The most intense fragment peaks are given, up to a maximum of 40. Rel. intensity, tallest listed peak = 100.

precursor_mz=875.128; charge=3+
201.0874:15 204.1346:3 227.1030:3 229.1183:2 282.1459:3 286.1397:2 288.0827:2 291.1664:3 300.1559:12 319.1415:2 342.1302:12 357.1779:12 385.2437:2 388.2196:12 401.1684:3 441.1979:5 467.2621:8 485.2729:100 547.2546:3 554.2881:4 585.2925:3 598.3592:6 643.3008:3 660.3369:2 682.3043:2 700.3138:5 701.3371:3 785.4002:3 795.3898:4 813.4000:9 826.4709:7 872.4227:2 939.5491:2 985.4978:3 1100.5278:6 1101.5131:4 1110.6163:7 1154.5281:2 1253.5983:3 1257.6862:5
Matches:
1) AEVLDDGLPEDVLFGNLDLLPPSGK, probability 0.99
Molecular formula: C118H187N27O40; Bond coverage: 16 of 24; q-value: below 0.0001; Protein: Cell cycle and apoptosis regulator protein 2 (Ccar2, Q8VDP4); Taxon: Mus musculus; Measured neutral mass: 2622.362 Da; Residues whose order the peaks leave open: A1-E2, L4-D6, P9-D11, G15-N16, D18-L19, G24-K25
Matched peaks:
204.13 y2
291.17 y3
388.22 y4
485.27 y5
598.36 y6
826.47 y8
939.55 y9
1110.62 y11
1257.69 y12
201.09 b2
300.16 b3
643.30 b6
700.31 b7
813.40 b8
1154.53 b11
1253.60 b12
467.26 y5-H2O
282.15 b3-H2O
682.30 b7-H2O
795.39 b8-H2O
785.40 a8
227.10 int(PE)
229.12 int(EV)
286.14 int(DGL)
288.08 int(DDG)
319.14 int(FGN)
342.13 int(PED)
401.17 int(LDDG)
441.20 int(PEDV)

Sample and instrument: The biological source of the sample is Mus musculus. The protease here was trypsin. MS instrument: Q Exactive Plus | fragmentation: HCD.